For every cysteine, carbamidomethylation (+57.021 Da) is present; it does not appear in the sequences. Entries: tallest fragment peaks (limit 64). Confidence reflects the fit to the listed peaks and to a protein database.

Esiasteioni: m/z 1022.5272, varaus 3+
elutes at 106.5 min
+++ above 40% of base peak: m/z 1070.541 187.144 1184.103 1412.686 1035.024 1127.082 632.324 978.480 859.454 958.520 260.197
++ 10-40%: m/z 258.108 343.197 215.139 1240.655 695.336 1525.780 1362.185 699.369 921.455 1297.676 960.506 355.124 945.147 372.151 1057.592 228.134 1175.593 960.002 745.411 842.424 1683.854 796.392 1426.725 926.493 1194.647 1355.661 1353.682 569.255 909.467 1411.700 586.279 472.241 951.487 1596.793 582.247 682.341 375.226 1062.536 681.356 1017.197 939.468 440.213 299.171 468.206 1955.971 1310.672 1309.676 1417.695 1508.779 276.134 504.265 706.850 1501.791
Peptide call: TIQENLNLALN[Deamidated]SASAIGCHVVNIGAEDLK (fair); or TIQENLNLALNSASAIGCHVVN[Deamidated]IGAEDLK (speculative)
The doubt is over which residue is modified.
Organism: Homo sapiens; Observed mass: 3064.560 Da
Ion assignments for the first candidate:
1070.54 y(21)(2+)
187.14 a(2)
1184.10 y(23)(2+)
1035.02 y(20)(2+)
1127.08 y(22)(2+)
632.32 y(6)
978.48 y(19)(2+)
859.45 y(8)
958.52 y(9)
260.20 y(2)
258.11 int QE
343.20 b(3)
215.14 b(2)
1240.66 y(24)(2+)
1362.19 y(26)(2+)
699.37 b(6)
1297.68 y(25)(2+)
372.15 int QEN
1057.59 y(10)
228.13 int NL
1175.59 y(23)-17(2+)
745.41 y(7)
842.42 y(8)-17
796.39 b(7)-17
926.49 b(8)
1194.65 y(11)
1353.68 y(26)-17(2+)
569.26 b(5)-17
909.47 b(8)-17
1411.70 y(13)
586.28 b(5)
472.24 b(4)
682.34 b(6)-17
375.23 y(3)
681.36 b(6)-18
299.17 int NLA
468.21 int IGCH
1955.97 y(19)
1417.70 y(27)-17(2+)
504.27 y(4)

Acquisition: The sample originates from Homo sapiens. The sample: strain: NB4; material: cells; medium: RPMI-1640; method: label-free nanoLC-MS/MS, Q Exactive, Top10 HCD. Fragmentation was carried out by HCD.